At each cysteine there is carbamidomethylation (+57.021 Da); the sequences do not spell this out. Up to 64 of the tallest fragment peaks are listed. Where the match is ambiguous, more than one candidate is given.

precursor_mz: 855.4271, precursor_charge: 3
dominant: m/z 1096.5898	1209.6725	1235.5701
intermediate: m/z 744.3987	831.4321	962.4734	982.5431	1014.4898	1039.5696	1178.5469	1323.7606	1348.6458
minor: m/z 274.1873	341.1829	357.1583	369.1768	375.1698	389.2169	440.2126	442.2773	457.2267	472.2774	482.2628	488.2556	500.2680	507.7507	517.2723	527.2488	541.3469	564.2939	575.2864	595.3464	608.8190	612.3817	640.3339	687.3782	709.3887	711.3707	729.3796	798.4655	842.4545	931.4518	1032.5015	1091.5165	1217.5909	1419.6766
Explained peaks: 274.1873 is y2 +VR; 389.2169 is y3 +D; 517.2723 is y4 +Q; 687.3782 is y6 +GI; 744.3987 is y7 +G; 831.4321 is y8 +S; 962.4734 is y9 +M; 1091.5165 is y10 +E; 1178.5469 is y11 +S; 1235.5701 is y12 +G; 1348.6458 is y13 +L; 1419.6766 is y14 +A; 375.1698 is b3 +ITC; 488.2556 is b4 +I; 575.2864 is b5 +S; 931.4518 is b9; 1032.5015 is b10 +T; 1217.5909 is y24-NH3++; 357.1583 is b3-H2O; 1014.4898 is b10-H2O
Candidate sequences:
#1 ITCISPTSATIALGSEMSGGIQDVR	99%
Modifications: only the fixed ones
Error: -1.1 ppm
Explained intensity: 51%
Measured neutral mass: 2563.259 Da
Residues whose order the peaks leave open: I1-C3, P6-A9, G20-I21, V24-R25

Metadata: The digestion used trypsin. Instrument of acquisition: Q Exactive.